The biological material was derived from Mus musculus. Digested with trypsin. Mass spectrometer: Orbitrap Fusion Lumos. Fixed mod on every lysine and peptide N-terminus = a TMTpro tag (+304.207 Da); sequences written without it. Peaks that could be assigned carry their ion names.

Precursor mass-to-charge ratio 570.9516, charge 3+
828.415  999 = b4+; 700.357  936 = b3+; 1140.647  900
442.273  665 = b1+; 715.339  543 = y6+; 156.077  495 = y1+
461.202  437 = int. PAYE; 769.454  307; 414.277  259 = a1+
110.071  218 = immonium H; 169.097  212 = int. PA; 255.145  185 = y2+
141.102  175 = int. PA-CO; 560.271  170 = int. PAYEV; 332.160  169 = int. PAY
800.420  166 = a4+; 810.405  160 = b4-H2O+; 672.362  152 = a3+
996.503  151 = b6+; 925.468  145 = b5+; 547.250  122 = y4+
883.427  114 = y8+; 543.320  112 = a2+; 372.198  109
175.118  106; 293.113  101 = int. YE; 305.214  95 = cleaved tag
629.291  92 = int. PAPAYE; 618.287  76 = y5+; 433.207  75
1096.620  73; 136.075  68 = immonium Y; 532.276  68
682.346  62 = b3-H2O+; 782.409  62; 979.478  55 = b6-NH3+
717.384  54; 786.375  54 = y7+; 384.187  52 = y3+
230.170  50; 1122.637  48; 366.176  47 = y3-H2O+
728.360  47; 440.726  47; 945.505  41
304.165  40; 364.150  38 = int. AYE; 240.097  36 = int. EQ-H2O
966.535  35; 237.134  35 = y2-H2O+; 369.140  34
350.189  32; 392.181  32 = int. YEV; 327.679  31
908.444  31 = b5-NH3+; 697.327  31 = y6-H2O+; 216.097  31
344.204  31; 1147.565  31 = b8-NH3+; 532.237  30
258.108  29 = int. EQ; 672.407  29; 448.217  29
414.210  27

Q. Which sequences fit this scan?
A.
#1 HEEQPAPAYEVH, 0.99

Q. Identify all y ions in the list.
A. y1, y2, y3, y4, y5, y6, y7 and y8.